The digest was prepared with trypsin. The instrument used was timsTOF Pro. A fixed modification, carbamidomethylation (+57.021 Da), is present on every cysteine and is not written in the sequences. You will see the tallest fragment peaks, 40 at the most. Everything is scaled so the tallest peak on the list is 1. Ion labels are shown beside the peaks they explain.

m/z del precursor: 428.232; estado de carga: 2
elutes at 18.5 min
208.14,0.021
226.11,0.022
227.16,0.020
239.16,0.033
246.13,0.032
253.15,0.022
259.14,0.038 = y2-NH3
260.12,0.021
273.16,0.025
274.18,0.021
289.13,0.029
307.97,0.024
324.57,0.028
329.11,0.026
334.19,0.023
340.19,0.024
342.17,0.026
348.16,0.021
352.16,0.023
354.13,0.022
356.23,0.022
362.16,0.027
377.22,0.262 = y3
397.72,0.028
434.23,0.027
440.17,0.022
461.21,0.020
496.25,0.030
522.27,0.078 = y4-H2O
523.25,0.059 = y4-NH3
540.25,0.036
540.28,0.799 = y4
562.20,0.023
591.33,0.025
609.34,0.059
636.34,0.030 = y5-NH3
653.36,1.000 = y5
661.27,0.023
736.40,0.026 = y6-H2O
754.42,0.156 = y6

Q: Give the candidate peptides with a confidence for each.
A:
* TTLYTTR - 0.99

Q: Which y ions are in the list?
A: y3, y4, y5 and y6.

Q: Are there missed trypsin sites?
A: No missed sites.

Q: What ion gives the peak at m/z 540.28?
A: Peak m/z 540.28 -> y4: the last 4 residues (YTTR), charge 1+.